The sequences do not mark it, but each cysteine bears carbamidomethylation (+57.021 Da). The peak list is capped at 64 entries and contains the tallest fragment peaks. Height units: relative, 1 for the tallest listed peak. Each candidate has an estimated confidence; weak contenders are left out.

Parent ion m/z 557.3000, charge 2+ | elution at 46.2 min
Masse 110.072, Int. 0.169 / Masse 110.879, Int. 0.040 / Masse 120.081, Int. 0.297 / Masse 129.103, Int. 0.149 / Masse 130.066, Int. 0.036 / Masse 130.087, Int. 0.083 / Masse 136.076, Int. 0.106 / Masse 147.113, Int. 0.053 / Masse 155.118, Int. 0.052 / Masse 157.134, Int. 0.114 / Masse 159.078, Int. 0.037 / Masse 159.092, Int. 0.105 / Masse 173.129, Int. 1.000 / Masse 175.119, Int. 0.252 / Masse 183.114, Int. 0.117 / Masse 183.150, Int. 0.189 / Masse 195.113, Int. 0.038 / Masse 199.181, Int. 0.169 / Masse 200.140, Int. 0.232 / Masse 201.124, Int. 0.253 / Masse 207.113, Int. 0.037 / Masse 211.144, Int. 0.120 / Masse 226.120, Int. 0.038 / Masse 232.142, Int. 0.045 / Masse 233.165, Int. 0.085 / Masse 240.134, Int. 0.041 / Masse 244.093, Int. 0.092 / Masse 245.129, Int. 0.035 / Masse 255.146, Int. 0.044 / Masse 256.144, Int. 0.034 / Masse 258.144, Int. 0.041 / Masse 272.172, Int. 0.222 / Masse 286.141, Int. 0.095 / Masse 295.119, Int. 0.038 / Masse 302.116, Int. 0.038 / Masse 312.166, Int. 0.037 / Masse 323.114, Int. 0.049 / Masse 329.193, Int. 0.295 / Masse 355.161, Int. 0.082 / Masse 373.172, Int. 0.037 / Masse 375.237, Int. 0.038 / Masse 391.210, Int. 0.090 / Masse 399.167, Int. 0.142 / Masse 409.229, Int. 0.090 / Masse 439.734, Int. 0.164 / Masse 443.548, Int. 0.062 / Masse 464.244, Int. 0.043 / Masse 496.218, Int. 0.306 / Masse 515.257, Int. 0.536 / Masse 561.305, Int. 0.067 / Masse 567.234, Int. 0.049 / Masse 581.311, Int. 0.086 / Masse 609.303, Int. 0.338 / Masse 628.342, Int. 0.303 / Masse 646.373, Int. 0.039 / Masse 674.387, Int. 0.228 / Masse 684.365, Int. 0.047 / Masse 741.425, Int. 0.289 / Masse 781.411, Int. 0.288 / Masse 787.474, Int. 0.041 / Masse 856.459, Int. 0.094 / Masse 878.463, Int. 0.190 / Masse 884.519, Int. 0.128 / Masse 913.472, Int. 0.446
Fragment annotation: a2 = 173.129 | y1 = 175.119 | b2-H2O = 183.114 | b2 = 201.124 | b3-H2O = 240.134 | int(GEG) = 244.093 | y2-NH3 = 255.146 | b3 = 258.144 | y2 = 272.172 | int(LGD) = 286.141 | y3-NH3 = 312.166 | y3 = 329.193 | b4-H2O = 355.161 | b4 = 373.172 | y5 = 515.257 | y6 = 628.342 | y7 = 741.425 | y8 = 856.459 | y9 = 913.472
Best hit: SLGDLLGEGPR - confident
Modified residues: none | Calculated mass: 1112.5826 Da | Precursor error: +2.6 ppm | Cleavages seen: 8 of 10 | From protein: Pleckstrin homology domain-containing family O member 2 (PLEKHO2, Q8TD55) | Protein positions: 390-400 | Precursor neutral mass: 1112.585 Da | Residues whose order the peaks leave open: S1-L2, G7-E8

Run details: Sample source (organism): Homo sapiens. Which fragmentation method? HCD.